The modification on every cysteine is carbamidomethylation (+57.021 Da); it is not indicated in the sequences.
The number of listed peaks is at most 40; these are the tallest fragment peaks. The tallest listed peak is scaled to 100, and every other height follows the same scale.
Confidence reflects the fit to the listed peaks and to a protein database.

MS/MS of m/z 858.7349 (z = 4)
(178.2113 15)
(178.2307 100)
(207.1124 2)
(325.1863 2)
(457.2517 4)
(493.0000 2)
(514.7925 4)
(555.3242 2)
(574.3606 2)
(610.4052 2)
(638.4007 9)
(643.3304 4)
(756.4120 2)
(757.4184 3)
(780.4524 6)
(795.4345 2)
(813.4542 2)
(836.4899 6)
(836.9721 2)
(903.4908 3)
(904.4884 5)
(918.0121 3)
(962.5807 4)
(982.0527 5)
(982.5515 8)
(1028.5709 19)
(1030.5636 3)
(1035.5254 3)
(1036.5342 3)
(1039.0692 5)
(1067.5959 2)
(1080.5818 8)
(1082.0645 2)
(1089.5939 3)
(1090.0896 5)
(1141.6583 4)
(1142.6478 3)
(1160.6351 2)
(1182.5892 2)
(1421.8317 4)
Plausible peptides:
1) RVTLPAPLNFVNVHLYQNTILPTQQGGLISK | 90%
PTMs: none; Formula: C157H255N43O43; Calculated mass: 3430.9089 Da; Mass error: +0.5 ppm; Backbone bonds with an ion: 12 of 30; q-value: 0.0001; Protein match: Alpha-xylosidase 1 (XYL1, Q9S7Y7); Position in protein: 735-765; Species: Arabidopsis thaliana; Observed mass: 3430.910 Da
Annotated peaks:
ion	m/z
y10	1028.5709
b6	638.4007
b19-H2O²⁺	1080.5818
b17²⁺+i	982.5515
b15²⁺	836.4899
b18²⁺	1039.0692
b19²⁺+i	1090.0896
b17²⁺	982.0527
y10²⁺	514.7925
b9	962.5807
y11	1141.6583
y9-H2O²⁺	457.2517
b13	1421.8317
b16²⁺	918.0121
b19²⁺	1089.5939
b18-NH3²⁺	1030.5636
y8-NH3	813.4542
internal PLN	325.1863
b10²⁺	555.3242
a6	610.4052
y6	574.3606

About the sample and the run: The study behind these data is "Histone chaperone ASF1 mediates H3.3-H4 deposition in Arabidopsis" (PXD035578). The sample under study is from Arabidopsis thaliana. Experimental condition: strain: Col-0; method: IP-MS, 140 min gradient, Orbitrap. Protease: trypsin. The fragments were produced by HCD.